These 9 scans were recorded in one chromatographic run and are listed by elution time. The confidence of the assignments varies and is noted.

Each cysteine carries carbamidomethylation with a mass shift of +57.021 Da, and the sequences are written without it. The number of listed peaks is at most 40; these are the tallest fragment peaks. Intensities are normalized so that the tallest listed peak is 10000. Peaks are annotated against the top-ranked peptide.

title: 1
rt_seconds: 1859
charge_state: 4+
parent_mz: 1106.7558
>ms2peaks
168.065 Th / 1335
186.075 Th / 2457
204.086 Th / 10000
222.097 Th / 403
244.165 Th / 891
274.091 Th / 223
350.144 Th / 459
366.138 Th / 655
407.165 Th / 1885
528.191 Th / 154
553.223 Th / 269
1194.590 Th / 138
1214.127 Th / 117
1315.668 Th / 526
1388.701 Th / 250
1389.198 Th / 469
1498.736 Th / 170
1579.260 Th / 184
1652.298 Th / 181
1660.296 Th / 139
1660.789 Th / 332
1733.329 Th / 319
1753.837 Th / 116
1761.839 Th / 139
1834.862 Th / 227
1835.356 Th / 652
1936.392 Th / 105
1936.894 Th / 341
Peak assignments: no ion series assigned
Interpretation: unknown

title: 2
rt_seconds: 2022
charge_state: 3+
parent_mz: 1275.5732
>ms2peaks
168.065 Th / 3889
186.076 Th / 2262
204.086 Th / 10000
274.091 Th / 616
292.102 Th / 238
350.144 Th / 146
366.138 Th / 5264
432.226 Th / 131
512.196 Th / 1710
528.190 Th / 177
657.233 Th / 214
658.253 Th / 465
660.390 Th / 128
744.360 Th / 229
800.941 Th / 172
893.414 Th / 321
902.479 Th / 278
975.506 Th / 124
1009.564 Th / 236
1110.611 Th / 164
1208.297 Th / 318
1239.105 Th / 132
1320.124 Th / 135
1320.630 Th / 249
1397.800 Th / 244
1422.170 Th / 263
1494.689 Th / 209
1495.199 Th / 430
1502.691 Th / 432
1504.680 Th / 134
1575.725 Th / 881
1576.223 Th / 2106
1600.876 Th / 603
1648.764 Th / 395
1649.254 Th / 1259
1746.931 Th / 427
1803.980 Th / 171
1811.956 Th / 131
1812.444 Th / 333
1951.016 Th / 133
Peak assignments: no ion series assigned
Interpretation: unknown

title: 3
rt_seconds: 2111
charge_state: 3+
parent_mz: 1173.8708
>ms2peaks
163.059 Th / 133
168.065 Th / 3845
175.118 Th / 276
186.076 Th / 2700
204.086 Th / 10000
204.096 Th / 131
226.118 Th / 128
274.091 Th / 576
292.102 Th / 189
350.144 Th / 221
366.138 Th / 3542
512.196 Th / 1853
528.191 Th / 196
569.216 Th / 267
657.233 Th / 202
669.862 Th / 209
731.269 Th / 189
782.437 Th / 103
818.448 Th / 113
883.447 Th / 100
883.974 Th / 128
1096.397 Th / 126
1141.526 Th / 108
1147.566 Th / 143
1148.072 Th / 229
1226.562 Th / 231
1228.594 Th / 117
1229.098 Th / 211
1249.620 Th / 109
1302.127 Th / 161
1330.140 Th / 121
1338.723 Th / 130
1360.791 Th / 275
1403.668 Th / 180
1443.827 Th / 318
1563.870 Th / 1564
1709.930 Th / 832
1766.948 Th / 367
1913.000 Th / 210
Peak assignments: no ion series assigned
Interpretation: no reliable match

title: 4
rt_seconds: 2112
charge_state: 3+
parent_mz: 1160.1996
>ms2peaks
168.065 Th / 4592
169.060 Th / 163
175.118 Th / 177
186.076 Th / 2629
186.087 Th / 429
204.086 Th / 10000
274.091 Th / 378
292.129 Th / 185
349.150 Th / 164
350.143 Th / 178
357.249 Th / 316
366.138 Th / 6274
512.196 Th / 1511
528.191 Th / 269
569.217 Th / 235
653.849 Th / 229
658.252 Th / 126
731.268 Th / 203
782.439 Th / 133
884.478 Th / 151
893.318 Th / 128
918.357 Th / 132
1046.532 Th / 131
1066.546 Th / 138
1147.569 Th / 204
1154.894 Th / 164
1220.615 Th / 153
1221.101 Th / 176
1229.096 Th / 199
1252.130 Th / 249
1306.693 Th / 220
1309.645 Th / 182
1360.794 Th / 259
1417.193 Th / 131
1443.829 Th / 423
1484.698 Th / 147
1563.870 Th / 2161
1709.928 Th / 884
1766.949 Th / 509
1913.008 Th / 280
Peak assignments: no ion series assigned
Interpretation: no confident match

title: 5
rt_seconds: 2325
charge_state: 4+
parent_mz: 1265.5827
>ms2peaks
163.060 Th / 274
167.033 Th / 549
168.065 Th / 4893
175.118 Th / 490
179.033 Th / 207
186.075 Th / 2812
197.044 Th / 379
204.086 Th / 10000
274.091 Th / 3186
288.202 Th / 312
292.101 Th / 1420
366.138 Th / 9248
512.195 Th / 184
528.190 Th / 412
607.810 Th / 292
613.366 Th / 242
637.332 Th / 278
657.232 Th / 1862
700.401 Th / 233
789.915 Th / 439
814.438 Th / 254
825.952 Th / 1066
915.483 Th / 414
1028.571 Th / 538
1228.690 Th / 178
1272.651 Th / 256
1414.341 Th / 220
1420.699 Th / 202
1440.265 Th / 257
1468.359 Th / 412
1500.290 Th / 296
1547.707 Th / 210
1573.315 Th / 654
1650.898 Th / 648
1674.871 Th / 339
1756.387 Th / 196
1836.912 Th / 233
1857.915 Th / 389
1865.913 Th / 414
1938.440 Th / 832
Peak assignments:
mz,ion
204.086,HexNAc
366.138,HexHexNAc
168.065,HexNAc-2H2O
274.091,NeuAc-H2O
186.075,HexNAc-H2O
657.232,HexHexNAcNeuAc
292.101,NeuAc
825.952,y15^2
1573.315,Y1+Fuc^2
1650.898,y15
1028.571,y9
175.118,y1
915.483,y8
528.190,Hex2HexNAc
288.202,y2
1500.290,Y1^2
814.438,y7
613.366,y5
700.401,y6
512.195,HexHexNAcFuc
1228.690,y11
Interpretation: RSN(HexNAc5Hex5Fuc1NeuAc1)YTPITNVPPEVTVLTNSPVELR
Confidence: 90%

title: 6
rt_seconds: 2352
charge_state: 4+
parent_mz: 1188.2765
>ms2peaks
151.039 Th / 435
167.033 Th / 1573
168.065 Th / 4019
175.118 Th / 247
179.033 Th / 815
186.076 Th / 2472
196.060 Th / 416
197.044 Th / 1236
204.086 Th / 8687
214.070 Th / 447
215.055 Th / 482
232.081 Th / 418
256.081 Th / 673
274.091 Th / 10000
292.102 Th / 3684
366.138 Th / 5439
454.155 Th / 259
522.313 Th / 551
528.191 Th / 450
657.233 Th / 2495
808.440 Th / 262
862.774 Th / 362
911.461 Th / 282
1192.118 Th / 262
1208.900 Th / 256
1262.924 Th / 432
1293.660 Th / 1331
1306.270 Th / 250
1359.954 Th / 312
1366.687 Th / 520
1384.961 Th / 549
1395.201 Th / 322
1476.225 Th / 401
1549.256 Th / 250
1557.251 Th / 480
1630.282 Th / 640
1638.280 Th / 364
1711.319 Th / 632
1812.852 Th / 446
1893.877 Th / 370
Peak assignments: no ion series assigned
Interpretation: not identified

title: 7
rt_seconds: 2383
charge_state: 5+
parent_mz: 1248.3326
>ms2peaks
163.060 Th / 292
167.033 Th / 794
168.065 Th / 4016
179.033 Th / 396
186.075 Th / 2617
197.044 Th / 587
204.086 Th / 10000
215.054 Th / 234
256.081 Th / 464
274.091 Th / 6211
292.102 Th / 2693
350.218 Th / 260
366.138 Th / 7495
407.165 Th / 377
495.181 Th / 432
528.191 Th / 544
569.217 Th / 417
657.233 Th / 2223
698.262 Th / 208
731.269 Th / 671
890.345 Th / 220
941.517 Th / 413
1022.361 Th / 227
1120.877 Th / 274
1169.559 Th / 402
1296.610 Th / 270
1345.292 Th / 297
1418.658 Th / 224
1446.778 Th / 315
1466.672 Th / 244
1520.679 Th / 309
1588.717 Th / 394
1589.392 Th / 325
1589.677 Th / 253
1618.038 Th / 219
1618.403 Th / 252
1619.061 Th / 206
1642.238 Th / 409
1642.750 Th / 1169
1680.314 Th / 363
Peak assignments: no ion series assigned
Interpretation: no reliable match

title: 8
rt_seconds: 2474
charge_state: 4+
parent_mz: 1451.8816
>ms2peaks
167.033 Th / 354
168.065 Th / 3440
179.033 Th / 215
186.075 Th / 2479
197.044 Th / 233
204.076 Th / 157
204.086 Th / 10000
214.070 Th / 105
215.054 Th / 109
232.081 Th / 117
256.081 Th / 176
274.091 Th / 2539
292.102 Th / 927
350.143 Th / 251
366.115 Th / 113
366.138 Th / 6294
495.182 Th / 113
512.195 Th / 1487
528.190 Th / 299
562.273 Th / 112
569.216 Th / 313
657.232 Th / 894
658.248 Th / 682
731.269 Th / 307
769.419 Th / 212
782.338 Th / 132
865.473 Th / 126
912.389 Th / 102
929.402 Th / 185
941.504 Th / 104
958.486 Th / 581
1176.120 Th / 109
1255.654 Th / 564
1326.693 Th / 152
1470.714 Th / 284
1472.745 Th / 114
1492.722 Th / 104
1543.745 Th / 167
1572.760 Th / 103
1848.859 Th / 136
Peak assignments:
mz,ion
204.086,HexNAc
366.138,HexHexNAc
168.065,HexNAc-2H2O
274.091,NeuAc-H2O
186.075,HexNAc-H2O
512.195,HexHexNAcFuc
292.102,NeuAc
657.232,HexHexNAcNeuAc
958.486,y8
1255.654,y11
528.190,Hex2HexNAc
1470.714,Y1^2
929.402,b8
1543.745,Y1+Fuc^2
1326.693,y12
782.338,b7
562.273,y5
912.389,b8-NH3
Interpretation: NPNNDQVFPNGTLAPSIPIWGGSWR plus an N-glycan near 3065 Da; its composition is open, taking the precursor as the M+2 isotope peak
Confidence: 90%

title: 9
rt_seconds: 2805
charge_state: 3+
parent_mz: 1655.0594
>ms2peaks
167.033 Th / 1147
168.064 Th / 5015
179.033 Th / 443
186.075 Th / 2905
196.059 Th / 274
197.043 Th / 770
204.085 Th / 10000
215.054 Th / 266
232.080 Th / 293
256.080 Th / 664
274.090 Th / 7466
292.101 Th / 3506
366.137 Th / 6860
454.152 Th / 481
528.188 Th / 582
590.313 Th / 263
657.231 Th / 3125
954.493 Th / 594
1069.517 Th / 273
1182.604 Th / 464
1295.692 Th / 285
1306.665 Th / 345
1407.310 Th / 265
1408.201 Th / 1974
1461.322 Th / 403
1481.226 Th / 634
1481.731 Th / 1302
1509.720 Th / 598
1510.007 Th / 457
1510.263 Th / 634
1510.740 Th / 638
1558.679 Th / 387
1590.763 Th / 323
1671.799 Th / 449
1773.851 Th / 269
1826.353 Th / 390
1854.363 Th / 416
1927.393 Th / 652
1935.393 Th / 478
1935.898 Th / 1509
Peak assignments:
mz,ion
204.085,HexNAc
274.090,NeuAc-H2O
366.137,HexHexNAc
168.064,HexNAc-2H2O
292.101,NeuAc
657.231,HexHexNAcNeuAc
186.075,HexNAc-H2O
1408.201,Y1^2
1481.731,Y1+Fuc^2+i
1481.226,Y1+Fuc^2
954.493,y8
528.188,Hex2HexNAc
1182.604,y10
1671.799,Y4^2
1306.665,Y0^2
1590.763,Y3^2
1295.692,y11
1069.517,y9
590.313,y5
Interpretation: AFEN(HexNAc4Hex5Fuc1NeuAc2)VTDLQWLILDHNLLENSK
Confidence: 90%

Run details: Protease: trypsin. Note that fragmentation was by HCD.